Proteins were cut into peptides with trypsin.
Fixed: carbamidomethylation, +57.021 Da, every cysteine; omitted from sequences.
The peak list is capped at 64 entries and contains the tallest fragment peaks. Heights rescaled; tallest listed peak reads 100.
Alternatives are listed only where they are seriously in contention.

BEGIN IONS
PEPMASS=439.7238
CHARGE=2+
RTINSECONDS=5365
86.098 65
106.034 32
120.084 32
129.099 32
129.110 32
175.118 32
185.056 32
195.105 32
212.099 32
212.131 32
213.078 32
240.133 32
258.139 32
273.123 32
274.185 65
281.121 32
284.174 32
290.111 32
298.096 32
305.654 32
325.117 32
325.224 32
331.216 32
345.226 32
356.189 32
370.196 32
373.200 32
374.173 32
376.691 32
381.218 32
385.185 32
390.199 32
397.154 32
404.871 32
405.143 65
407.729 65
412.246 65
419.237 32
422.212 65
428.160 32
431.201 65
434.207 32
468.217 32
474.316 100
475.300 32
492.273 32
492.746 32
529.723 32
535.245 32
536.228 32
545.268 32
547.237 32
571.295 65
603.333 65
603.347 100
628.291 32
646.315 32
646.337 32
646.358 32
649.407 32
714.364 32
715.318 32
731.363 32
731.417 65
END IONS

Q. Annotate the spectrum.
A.
175.118: y1
274.185: y2
474.316: y4
603.347: y5
731.417: y6
405.143: b3
714.364: y6-NH3
212.099: b2-CH4SO
407.729: p-CH4SO++
431.201: p-NH3++
86.098: Imm-L/I
129.110: Imm-R

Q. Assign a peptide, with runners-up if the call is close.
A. M(ox)QESIVR (high, 99%)